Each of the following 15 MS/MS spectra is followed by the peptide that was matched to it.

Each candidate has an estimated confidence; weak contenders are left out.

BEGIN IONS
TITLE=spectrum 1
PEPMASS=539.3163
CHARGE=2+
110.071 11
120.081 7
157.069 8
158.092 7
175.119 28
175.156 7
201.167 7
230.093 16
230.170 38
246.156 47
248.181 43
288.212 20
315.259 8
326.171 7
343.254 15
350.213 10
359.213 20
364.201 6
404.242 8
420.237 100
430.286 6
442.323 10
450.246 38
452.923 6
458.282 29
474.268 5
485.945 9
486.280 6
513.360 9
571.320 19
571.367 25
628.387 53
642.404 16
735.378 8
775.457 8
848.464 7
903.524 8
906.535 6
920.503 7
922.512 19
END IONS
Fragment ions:
y1 175.119
y3 450.246
y6 735.378
b1 343.254
b2 442.323
b3 513.360
b4 628.387
b5 775.457
y1-NH3 158.092
a1 315.259
immonium F 120.081
tag ion 230.170
Assignment: [TMT6plex]-LVADFQR
Posterior probability: 99%
Chemical formula: C46[13C]4H81N12[15N]O13; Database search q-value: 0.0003; Species: Canis lupus; Neutral mass: 1076.618 Da

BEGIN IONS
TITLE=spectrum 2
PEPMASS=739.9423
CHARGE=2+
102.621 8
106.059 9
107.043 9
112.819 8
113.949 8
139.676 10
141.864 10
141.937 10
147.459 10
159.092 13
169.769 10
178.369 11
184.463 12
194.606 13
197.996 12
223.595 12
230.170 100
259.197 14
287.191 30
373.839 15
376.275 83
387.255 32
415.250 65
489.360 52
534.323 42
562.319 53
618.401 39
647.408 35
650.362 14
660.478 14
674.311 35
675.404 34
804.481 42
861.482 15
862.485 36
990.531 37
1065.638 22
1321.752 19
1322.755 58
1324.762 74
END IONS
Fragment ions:
y1 376.275
y2 489.360
y3 618.401
y4 804.481
b1 287.191
b2 415.250
b3 562.319
b4 675.404
b5 861.482
b6 990.531
a1 259.197
a2 387.255
a3 534.323
a4 647.408
immonium W 159.092
tag ion 230.170
Assignment: [TMT6plex]-GQFIWEIK[TMT6plex]
Posterior probability: 99%
Chemical formula: C66[13C]8H113N13[15N]2O16; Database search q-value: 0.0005; Species: Canis lupus; Neutral mass: 1477.870 Da

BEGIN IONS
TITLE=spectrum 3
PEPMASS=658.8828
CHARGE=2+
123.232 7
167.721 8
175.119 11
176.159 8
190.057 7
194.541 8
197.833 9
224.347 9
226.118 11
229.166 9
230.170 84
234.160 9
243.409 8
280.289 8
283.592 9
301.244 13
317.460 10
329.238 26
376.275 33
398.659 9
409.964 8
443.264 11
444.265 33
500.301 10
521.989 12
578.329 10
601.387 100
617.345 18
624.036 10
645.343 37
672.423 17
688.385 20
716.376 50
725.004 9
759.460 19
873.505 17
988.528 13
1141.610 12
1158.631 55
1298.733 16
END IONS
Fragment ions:
y1 376.275
y3 601.387
y4 672.423
y5 759.460
y6 873.505
y7 988.528
b1 329.238
b2 444.265
b4 645.343
b5 716.376
a1 301.244
a4 617.345
a5 688.385
PQ internal 226.118
tag ion 230.170
Assignment: [TMT6plex]-VDNSAPQK[TMT6plex]
Posterior probability: 99%
Chemical formula: C51[13C]8H99N13[15N]2O18; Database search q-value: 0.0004; Species: Canis lupus; Neutral mass: 1315.751 Da

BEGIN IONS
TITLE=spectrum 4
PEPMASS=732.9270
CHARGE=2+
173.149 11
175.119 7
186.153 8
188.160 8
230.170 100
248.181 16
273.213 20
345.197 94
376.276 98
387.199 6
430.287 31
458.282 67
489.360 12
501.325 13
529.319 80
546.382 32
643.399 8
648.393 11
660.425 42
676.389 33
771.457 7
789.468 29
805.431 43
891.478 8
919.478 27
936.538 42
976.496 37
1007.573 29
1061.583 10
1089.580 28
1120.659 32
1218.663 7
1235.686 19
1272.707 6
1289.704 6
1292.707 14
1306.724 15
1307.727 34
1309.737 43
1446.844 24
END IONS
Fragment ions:
y1 376.276
y2 489.360
y3 546.382
y4 660.425
y5 789.468
y6 936.538
y7 1007.573
y8 1120.659
b1 345.197
b2 458.282
b3 529.319
b4 676.389
b5 805.431
b6 919.478
b7 976.496
b8 1089.580
y4-NH3 643.399
y5-H2O 771.457
a2 430.287
a3 501.325
a4 648.393
a6 891.478
a8 1061.583
tag ion 230.170
Assignment: [TMT6plex]-DLAFENGIK[TMT6plex]
Posterior probability: 99%
Chemical formula: C61[13C]8H111N13[15N]2O19; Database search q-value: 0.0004; Species: Canis lupus; Neutral mass: 1463.839 Da

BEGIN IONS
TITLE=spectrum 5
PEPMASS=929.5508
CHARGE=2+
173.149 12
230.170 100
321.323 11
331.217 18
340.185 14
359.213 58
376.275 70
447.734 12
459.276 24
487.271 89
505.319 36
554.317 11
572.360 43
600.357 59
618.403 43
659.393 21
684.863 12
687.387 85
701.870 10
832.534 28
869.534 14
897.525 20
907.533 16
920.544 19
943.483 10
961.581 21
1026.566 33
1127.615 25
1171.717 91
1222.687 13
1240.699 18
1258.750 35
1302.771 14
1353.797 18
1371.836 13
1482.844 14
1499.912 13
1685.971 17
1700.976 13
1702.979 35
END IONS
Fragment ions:
y1 376.275
y2 505.319
y3 618.403
y5 832.534
y6 961.581
y8 1171.717
y9 1258.750
y10 1371.836
b1 359.213
b2 487.271
b3 600.357
b4 687.387
b6 897.525
b7 1026.566
b8 1127.615
b9 1240.699
b10 1353.797
b9-H2O 1222.687
a1 331.217
a2 459.276
a3 572.360
a4 659.393
a6 869.534
precursor-H2O++ 920.544
PLE internal 340.185
PLETI internal 554.317
tag ion 230.170
Assignment: [TMT6plex]-EQLSPLETILEK[TMT6plex]
Posterior probability: 99%
Chemical formula: C78[13C]8H146N16[15N]2O26; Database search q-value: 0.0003; Species: Canis lupus; Neutral mass: 1857.087 Da

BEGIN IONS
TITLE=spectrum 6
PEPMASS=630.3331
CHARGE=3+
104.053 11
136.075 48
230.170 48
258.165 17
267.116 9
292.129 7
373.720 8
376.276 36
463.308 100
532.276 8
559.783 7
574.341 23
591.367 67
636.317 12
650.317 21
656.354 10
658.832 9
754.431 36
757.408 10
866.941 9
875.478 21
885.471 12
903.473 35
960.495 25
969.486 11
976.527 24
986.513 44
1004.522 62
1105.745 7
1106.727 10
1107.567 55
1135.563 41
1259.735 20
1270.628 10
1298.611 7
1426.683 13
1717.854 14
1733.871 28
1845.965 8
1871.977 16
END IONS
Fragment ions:
y1 376.276
y2 463.308
y3 591.367
y4 754.431
y5 885.471
y6 986.513
b6 903.473
b7 1004.522
b8 1135.563
b10 1426.683
y3-NH3 574.341
y6-NH3 969.486
b4-NH3 656.354
b5-NH3 757.408
a6 875.478
a7 976.527
a8 1107.567
YQ internal 292.129
immonium M 104.053
immonium Y 136.075
tag ion 230.170
Assignment: [TMT6plex]-SRAETETMYQSK[TMT6plex]
Posterior probability: 99%
Chemical formula: C74[13C]8H135N19[15N]2O27S; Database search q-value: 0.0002; Species: Canis lupus; Neutral mass: 1887.977 Da

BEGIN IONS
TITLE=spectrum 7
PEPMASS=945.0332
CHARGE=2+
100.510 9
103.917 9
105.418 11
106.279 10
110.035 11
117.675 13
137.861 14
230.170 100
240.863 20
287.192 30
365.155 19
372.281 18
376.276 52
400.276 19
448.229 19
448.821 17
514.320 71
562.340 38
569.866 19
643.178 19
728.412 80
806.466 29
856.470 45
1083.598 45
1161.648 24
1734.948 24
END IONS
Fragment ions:
y1 376.276
y3 562.340
y5 806.466
y8 1161.648
b1 287.192
b2 400.276
b3 514.320
b5 728.412
b6 856.470
b8 1083.598
a2 372.281
tag ion 230.170
Assignment: [TMT6plex]-GLNVDQLNMLGEK[TMT6plex]
Posterior probability: 99%
Chemical formula: C76[13C]8H143N19[15N]2O25S; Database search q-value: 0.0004; Species: Canis lupus; Neutral mass: 1888.052 Da

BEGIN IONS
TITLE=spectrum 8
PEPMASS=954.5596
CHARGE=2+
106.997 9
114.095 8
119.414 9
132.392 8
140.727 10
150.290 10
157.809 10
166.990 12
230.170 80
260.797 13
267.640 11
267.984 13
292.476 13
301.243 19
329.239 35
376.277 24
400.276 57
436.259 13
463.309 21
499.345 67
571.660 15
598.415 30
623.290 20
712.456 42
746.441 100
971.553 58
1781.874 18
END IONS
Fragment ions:
y1 376.277
y2 463.309
y4 746.441
y6 971.553
b1 329.239
b2 400.276
b3 499.345
b4 598.415
b5 712.456
a1 301.243
tag ion 230.170
Assignment: [TMT6plex]-VAVVNPQPQPWSK[TMT6plex]
Posterior probability: 99%
Chemical formula: C83[13C]8H144N20[15N]2O22; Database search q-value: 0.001; Neutral mass: 1907.105 Da

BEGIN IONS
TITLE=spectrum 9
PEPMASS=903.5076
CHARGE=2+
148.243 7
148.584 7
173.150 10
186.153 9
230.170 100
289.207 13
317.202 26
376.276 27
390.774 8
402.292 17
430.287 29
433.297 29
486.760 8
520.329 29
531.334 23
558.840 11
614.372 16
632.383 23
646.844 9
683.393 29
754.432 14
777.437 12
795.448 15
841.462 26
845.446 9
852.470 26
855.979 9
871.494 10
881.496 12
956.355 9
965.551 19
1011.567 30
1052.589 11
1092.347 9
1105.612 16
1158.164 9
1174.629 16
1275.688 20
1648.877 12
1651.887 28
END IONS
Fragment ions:
y1 376.276
y2 433.297
y3 520.329
y4 683.393
y5 754.432
y6 841.462
y8 1011.567
y9 1174.629
y10 1275.688
b1 317.202
b2 430.287
b3 531.334
b4 632.383
b5 795.448
b6 852.470
b7 965.551
b8 1052.589
b4-H2O 614.372
b5-H2O 777.437
b9-H2O 1105.612
a1 289.207
a2 402.292
tag ion 230.170
Assignment: [TMT6plex]-SLTTYGLSAYSGK[TMT6plex]
Posterior probability: 99%
Chemical formula: C76[13C]8H134N16[15N]2O25; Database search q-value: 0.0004; Neutral mass: 1805.001 Da

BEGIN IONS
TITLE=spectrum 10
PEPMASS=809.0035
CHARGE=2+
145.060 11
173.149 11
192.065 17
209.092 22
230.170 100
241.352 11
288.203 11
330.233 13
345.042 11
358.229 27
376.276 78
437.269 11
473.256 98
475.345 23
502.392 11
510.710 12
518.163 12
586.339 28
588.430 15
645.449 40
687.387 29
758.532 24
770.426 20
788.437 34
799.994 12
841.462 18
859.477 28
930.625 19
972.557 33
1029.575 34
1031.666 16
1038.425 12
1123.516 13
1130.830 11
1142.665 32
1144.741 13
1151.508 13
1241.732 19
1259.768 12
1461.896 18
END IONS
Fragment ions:
y1 376.276
y2 475.345
y3 588.430
y4 645.449
y5 758.532
y7 930.625
y8 1031.666
y9 1144.741
y10 1259.768
b1 358.229
b2 473.256
b3 586.339
b4 687.387
b5 788.437
b6 859.477
b7 972.557
b8 1029.575
b9 1142.665
b10 1241.732
b5-H2O 770.426
b6-H2O 841.462
a1 330.233
precursor-H2O++ 799.994
tag ion 230.170
Assignment: [TMT6plex]-QDLTTALGLVK[TMT6plex]
Posterior probability: 99%
Chemical formula: C67[13C]8H131N15[15N]2O21; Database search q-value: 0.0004; Neutral mass: 1615.992 Da

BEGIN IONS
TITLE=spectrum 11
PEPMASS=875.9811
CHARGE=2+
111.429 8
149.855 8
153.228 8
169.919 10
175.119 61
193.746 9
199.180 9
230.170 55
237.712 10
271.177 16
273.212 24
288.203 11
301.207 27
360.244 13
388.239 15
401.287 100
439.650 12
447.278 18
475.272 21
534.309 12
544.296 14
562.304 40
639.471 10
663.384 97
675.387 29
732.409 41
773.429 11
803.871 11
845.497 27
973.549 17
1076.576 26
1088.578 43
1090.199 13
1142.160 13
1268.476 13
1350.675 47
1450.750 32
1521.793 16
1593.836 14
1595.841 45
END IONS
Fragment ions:
y1 175.119
y2 288.203
y3 401.287
y5 663.384
y9 1076.576
y13 1450.750
b1 301.207
b2 388.239
b3 475.272
b4 562.304
b5 675.387
b6 732.409
b7 845.497
b8 973.549
b9 1088.578
b11 1350.675
y2-NH3 271.177
b4-H2O 544.296
a1 273.212
a2 360.244
a3 447.278
a4 534.309
tag ion 230.170
Assignment: [TMT6plex]-ASSSLGLQDFDLLR
Posterior probability: 99%
Chemical formula: C74[13C]4H128N19[15N]O25; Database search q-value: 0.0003; Species: Canis lupus; Neutral mass: 1749.948 Da

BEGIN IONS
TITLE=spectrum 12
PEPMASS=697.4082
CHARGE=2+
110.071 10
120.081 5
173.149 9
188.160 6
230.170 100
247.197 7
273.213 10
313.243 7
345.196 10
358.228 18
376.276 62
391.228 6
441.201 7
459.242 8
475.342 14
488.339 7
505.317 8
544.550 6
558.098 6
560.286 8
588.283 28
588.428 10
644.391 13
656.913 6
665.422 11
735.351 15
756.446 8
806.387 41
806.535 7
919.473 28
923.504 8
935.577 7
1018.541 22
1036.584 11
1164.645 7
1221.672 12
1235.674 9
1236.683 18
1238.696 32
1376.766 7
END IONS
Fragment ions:
y1 376.276
y2 475.342
y3 588.428
y5 806.535
y6 935.577
b1 345.196
b2 459.242
b3 588.283
b4 735.351
b5 806.387
b6 919.473
b7 1018.541
a3 560.286
immonium F 120.081
tag ion 230.170
Assignment: [TMT6plex]-DNEFALVK[TMT6plex]
Posterior probability: 99%
Chemical formula: C58[13C]8H106N12[15N]2O18; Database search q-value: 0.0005; Species: Canis lupus; Neutral mass: 1392.802 Da

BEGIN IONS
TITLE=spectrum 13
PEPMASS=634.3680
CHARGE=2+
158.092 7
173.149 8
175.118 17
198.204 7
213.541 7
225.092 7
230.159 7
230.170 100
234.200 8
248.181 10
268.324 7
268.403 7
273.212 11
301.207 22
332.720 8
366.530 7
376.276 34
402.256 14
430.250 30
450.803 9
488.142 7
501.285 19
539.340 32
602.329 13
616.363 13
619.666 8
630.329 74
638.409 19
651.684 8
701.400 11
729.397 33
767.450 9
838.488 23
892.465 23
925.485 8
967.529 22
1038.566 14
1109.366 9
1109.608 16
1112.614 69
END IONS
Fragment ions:
y1 376.276
y2 539.340
y3 638.409
y4 767.450
y5 838.488
y6 967.529
b1 301.207
b2 430.250
b3 501.285
b4 630.329
b5 729.397
b6 892.465
a1 273.212
a2 402.256
a5 701.400
tag ion 230.170
Assignment: [TMT6plex]-AEAEVYK[TMT6plex]
Posterior probability: 99%
Chemical formula: C52[13C]8H96N10[15N]2O17; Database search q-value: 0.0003; Species: Canis lupus; Neutral mass: 1266.721 Da

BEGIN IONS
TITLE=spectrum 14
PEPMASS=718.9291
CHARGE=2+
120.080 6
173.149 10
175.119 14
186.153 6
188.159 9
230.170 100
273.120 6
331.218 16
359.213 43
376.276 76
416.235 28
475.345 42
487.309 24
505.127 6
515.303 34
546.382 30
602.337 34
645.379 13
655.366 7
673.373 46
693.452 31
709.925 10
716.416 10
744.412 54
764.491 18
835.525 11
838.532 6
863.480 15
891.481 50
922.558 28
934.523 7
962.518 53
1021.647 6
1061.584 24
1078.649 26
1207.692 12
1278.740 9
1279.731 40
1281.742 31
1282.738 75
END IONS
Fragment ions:
y1 376.276
y2 475.345
y3 546.382
y4 693.452
y5 764.491
y6 835.525
y7 922.558
y9 1078.649
b1 359.213
b2 416.235
b3 515.303
b4 602.337
b5 673.373
b6 744.412
b7 891.481
b8 962.518
b9 1061.584
b5-H2O 655.366
a1 331.218
a3 487.309
a5 645.379
a6 716.416
a7 863.480
a8 934.523
precursor-H2O++ 709.925
immonium F 120.080
tag ion 230.170
Assignment: [TMT6plex]-EGVSAAFAVK[TMT6plex]
Posterior probability: 99%
Chemical formula: C60[13C]8H111N13[15N]2O18; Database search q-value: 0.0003; Species: Canis lupus; Neutral mass: 1435.844 Da

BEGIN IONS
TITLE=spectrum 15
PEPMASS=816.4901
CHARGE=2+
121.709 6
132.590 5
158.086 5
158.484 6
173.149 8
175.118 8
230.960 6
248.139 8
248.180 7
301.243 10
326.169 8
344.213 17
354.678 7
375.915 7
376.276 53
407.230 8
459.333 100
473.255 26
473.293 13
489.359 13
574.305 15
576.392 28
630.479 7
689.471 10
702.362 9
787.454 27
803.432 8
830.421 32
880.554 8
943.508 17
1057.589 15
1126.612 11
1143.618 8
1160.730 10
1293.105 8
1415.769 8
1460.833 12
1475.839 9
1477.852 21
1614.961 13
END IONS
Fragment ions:
y1 376.276
y2 489.359
y3 576.392
y4 689.471
b1 344.213
b2 473.255
b3 574.305
b4 702.362
b5 830.421
b6 943.508
b8 1143.618
Assignment: [TMT6plex]-NETQQIISLK[TMT6plex]
Posterior probability: 99%
Chemical formula: C66[13C]8H128N16[15N]2O22; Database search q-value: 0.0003; Species: Canis lupus; Neutral mass: 1630.966 Da

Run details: The sample was prepared from Canis lupus familiaris. The proteins were cleaved with trypsin. Spectra from Orbitrap Fusion Lumos.